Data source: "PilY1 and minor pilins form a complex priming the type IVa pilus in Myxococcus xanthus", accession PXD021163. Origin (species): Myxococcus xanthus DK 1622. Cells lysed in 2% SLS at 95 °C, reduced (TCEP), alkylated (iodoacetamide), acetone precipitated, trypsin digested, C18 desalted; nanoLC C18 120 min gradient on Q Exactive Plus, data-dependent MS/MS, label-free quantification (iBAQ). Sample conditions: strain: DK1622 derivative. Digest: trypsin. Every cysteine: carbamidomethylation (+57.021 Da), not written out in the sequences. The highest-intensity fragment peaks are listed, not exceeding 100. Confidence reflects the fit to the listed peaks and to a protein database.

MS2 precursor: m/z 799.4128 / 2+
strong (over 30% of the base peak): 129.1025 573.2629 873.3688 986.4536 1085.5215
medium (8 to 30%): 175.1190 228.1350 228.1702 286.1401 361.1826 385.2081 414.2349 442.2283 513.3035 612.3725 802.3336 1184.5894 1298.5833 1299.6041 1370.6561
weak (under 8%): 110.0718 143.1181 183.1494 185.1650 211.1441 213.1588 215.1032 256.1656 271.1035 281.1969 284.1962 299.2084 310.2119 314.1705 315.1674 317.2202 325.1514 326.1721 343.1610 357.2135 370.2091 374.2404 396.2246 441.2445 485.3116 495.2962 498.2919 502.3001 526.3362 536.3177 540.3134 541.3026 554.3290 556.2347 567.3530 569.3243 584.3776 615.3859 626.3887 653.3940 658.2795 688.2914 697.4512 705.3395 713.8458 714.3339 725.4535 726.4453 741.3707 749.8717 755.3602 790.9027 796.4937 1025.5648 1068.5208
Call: VKADVVLANDPDADR (99%)
Modifications: none; Elemental formula: C67H112N20O25; Precursor error: +0.2 ppm; Species: Myxococcus xanthus; Precursor neutral mass: 1596.811 Da; Order not fixed by the main ion series: P11-D12, A13-D14
Assignments:
* 175.1190 = y1
* 185.1650 = internal VL-CO
* 211.1441 = b2-NH3
* 213.1588 = internal VL
* 215.1032 = internal DV
* 228.1702 = b2
* 281.1969 = b3-H2O
* 284.1962 = internal VLA
* 286.1401 = internal ADV
* 299.2084 = b3
* 314.1705 = internal DVV
* 315.1674 = internal KAD
* 361.1826 = y3
* 385.2081 = internal ADVV
* 396.2246 = b4-H2O
* 414.2349 = b4
* 485.3116 = a5
* 495.2962 = b5-H2O
* 513.3035 = b5
* 556.2347 = y5-NH3
* 573.2629 = y5
* 584.3776 = a6
* 612.3725 = b6
* 688.2914 = y6
* 725.4535 = b7
* 741.3707 = y14-NH3 2+
* 749.8717 = y14 2+
* 790.9027 = precursor-NH3 2+
* 796.4937 = b8
* 802.3336 = y7
* 873.3688 = y8
* 986.4536 = y9
* 1025.5648 = b10
* 1085.5215 = y10
* 1184.5894 = y11
* 1370.6561 = y13